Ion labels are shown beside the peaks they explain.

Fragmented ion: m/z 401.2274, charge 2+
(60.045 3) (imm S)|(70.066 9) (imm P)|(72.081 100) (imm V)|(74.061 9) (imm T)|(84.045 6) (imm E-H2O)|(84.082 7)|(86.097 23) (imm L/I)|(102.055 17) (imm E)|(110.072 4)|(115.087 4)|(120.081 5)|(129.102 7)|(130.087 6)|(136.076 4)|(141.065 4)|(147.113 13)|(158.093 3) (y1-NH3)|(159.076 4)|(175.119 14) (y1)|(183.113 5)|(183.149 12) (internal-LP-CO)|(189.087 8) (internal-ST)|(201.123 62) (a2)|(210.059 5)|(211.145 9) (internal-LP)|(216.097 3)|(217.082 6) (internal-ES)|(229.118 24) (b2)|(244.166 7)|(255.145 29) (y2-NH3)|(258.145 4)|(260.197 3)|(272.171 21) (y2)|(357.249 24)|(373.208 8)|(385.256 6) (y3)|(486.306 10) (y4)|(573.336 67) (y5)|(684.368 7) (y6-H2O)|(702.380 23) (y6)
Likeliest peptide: VESTLPR
Reliability: confident, 99%
Not ruled out: none close
Modified residues: none | Chemical formula: C34H60N10O12 | Mass error: +1.3 ppm | Bonds covered: 6 of 6 | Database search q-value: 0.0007 | Protein: Probable fumarate hydratase, mitochondrial (fum-1, O17214) | Taxon: Caenorhabditis elegans | Neutral mass: 800.440 Da | Order taken from the database: none

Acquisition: The study covers Caenorhabditis elegans and Homo sapiens. Enzyme used for proteolysis: trypsin. Instrument: Q Exactive HF, HCD.